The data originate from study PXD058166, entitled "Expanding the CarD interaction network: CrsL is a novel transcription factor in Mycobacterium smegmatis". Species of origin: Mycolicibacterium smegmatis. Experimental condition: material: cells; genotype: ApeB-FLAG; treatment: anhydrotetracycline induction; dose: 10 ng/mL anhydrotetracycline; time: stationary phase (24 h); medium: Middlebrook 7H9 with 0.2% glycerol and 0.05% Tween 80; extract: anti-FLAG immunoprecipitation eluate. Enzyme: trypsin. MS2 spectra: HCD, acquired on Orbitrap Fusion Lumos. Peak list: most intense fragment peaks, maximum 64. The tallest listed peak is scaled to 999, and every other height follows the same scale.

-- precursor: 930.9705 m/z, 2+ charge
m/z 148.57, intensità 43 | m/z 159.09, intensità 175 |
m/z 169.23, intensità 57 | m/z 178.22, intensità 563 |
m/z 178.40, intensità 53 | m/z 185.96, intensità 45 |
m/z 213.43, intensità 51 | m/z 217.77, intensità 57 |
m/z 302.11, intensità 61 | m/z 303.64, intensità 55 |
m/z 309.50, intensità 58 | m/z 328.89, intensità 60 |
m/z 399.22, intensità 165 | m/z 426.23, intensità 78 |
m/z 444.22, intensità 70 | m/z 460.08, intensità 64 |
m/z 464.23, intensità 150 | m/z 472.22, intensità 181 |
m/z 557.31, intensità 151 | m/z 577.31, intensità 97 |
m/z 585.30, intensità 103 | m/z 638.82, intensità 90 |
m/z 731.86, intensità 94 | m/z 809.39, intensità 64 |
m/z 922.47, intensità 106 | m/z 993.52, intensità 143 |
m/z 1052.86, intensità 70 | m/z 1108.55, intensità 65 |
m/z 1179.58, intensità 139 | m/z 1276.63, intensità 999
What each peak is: 464.23: y4+, 577.31: y5+ +I, 809.39: y7+ +TM, 922.47: y8+ +L, 993.52: y9+ +A, 1108.55: y10+ +D, 1179.58: y11+ +A, 1276.63: y12+ +P, 638.82: y12++, 731.86: y13++ +W, 399.22: b4+, 585.30: b5+ +W, 557.31: a5+, 302.11: int DW, 472.22: int GLDW, 159.09: imm W
Interpretation: LGLDWPADALTMIGMTR
Match confidence: 99%
PTMs: none; Mass error: -0.5 ppm; Share of listed intensity explained: 68%; Cleavages seen: 9 of 16; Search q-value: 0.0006; Observed mass: 1859.926 Da; Residues whose order the peaks leave open: L1-D4, T11-M12, G14-R17